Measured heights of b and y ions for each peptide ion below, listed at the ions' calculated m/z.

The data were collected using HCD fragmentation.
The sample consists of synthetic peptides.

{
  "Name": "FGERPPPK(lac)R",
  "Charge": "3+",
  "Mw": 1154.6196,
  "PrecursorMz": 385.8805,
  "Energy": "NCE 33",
  "peakList": [[175.119, 23, "y1"], [205.097, 2, "b2"], [236.648, 1, "y3^2+"], [245.624, 2, "b4^2+"], [285.174, 4, "y4^2+"], [294.150, 3, "b5^2+"], [333.700, 10, "y5^2+"], [334.140, 1, "b3"], [342.677, 1, "b6^2+"], [375.235, 2, "y2"], [411.751, 9, "y6^2+"], [472.288, 15, "y3"], [476.272, 7, "y7^2+"], [490.241, 4, "b4"], [504.783, 100, "y8^2+"], [569.341, 13, "y4"], [587.294, 1, "b5"], [666.393, 44, "y5"]]
}

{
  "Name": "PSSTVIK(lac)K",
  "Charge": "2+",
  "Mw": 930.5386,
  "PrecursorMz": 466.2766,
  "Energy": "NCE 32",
  "peakList": [[147.113, 50, "y1"], [185.092, 39, "b2"], [272.124, 10, "b3"], [330.718, 1, "y5^2+"], [347.229, 69, "y2"], [373.172, 12, "b4"], [460.313, 35, "y3"], [472.240, 10, "b5"], [559.381, 15, "y4"], [585.324, 5, "b6"], [660.429, 23, "y5"], [747.461, 47, "y6"], [785.440, 1, "b7"], [834.493, 100, "y7"]]
}

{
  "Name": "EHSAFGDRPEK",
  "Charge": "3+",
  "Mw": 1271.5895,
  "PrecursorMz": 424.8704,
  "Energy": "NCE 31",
  "peakList": [[147.113, 43, "y1"], [187.108, 5, "y3^2+"], [213.093, 3, "b4^2+"], [265.158, 10, "y4^2+"], [267.109, 32, "b2"], [276.155, 5, "y2"], [322.672, 2, "y5^2+"], [351.182, 9, "y6^2+"], [354.141, 4, "b3"], [373.208, 6, "y3"], [424.717, 100, "y7^2+"], [450.702, 1, "b8^2+"], [460.235, 16, "y8^2+"], [499.228, 6, "b9^2+"], [503.751, 34, "y9^2+"], [563.749, 7, "b10^2+"], [572.246, 1, "b5"], [572.281, 4, "y10^2+"], [644.336, 7, "y5"], [701.358, 30, "y6"], [744.295, 1, "b7"], [848.426, 17, "y7"], [1006.495, 1, "y9"]]
}

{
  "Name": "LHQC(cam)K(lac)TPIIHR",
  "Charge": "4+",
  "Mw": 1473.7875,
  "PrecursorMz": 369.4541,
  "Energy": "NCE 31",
  "peakList": [[156.593, 5, "y2^2+"], [175.119, 41, "y1"], [190.108, 2, "b3^2+"], [212.471, 3, "y5^3+"], [213.135, 7, "y3^2+"], [251.150, 48, "b2"], [269.677, 7, "y4^2+"], [312.178, 53, "y2"], [312.859, 1, "y7^3+"], [318.203, 93, "y5^2+"], [368.727, 30, "y6^2+"], [379.209, 37, "b3"], [425.262, 100, "y3"], [434.233, 1, "b10^3+"], [468.785, 5, "y7^2+"], [538.346, 43, "y4"], [548.800, 2, "y8^2+"], [635.399, 31, "y5"], [736.446, 2, "y6"]]
}

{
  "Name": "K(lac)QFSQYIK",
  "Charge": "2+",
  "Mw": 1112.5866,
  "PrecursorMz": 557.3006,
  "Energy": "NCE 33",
  "peakList": [[147.113, 54, "y1"], [260.197, 26, "y2"], [329.182, 56, "b2"], [423.260, 22, "y3"], [476.250, 14, "b3"], [551.319, 6, "y4"], [563.282, 4, "b4"], [638.351, 32, "y5"], [691.341, 8, "b5"], [785.419, 100, "y6"], [854.404, 11, "b6"], [913.478, 29, "y7"], [967.488, 2, "b7"]]
}

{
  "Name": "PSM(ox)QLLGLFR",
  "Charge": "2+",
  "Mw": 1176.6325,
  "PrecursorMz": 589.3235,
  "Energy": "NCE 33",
  "peakList": [[175.119, 46, "y1"], [185.092, 32, "b2"], [322.187, 20, "y2"], [332.127, 9, "b3"], [435.271, 10, "y3"], [460.186, 23, "b4"], [492.293, 81, "y4"], [497.281, 5, "y8^2+"], [540.797, 4, "y9^2+"], [573.270, 11, "b5"], [605.377, 100, "y5"], [686.354, 4, "b6"], [718.461, 65, "y6"], [846.520, 79, "y7"], [993.555, 27, "y8"], [1080.587, 33, "y9"]]
}

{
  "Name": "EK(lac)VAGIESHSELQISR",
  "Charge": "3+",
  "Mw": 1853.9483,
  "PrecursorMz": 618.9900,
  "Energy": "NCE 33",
  "peakList": [[175.119, 31, "y1"], [262.151, 12, "y2"], [330.166, 39, "b2"], [375.235, 10, "y3"], [429.234, 11, "b3"], [485.259, 25, "y8^2+"], [503.294, 15, "y4"], [528.775, 29, "y9^2+"], [593.297, 18, "y10^2+"], [616.378, 19, "y5"], [649.839, 11, "y11^2+"], [678.349, 58, "y12^2+"], [713.868, 100, "y13^2+"], [745.420, 21, "y6"], [763.402, 53, "y14^2+"], [832.452, 73, "y7"], [969.511, 33, "y8"], [1056.543, 47, "y9"], [1185.586, 34, "y10"], [1355.691, 6, "y12"]]
}